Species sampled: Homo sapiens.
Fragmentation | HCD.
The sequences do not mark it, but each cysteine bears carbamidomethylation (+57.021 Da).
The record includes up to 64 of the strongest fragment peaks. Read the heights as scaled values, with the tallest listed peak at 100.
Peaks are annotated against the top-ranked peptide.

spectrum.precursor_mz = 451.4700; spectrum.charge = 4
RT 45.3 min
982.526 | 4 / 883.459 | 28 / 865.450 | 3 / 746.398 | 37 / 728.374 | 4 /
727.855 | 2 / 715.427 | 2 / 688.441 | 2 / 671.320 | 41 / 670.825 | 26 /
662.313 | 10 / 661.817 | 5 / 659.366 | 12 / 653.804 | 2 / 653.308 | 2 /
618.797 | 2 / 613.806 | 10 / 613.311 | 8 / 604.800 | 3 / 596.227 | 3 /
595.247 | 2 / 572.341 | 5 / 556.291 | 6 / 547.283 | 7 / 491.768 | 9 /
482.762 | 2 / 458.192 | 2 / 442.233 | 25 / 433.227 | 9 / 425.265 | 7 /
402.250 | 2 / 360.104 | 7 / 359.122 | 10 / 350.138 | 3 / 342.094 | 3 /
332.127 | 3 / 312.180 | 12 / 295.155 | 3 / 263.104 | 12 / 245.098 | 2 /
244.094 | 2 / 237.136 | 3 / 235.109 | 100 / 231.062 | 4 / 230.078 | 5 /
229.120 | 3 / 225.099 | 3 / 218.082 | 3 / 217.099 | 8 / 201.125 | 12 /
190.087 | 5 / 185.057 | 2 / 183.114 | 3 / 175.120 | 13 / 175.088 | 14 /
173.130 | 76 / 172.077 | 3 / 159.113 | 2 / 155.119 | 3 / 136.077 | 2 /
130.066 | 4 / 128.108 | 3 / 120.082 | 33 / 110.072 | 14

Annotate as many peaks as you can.
175.120: y1 +R | 312.180: y2 +H | 425.265: y3 +I | 659.366: y5 +SF | 746.398: y6 +S | 883.459: y7 +H | 442.233: y7++ | 295.155: y7+++ | 982.526: y8 +V | 491.768: y8++ | 556.291: y9++ +E | 613.311: y10++ +N | 670.825: y11++ +D | 263.104: b2 +DF | 350.138: b3 +S | 865.450: y7-H2O | 433.227: y7-H2O++ | 482.762: y8-H2O++ | 547.283: y9-H2O++ | 604.800: y10-NH3++ | 661.817: y11-H2O++ | 662.313: y11-NH3++ | 332.127: b3-H2O | 235.109: a2 | 173.130: internal SL-CO | 183.114: internal SL-H2O | 201.125: internal SL | 225.099: internal HS | 229.120: internal LD | 230.078: internal DN | 237.136: internal VH | 244.094: internal NE | 359.122: internal DNE | 458.192: internal DNEV | 110.072: Imm-H | 120.082: Imm-F | 671.320: y11++ 13C

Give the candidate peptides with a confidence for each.
DFSLDNEVHSSFIHR - high

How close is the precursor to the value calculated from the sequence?
The mass error is +6.9 ppm, as the calculated m/z is 451.4669.

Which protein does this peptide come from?
Bone morphogenetic protein 7 (BMP7, P18075), residues 30 to 44.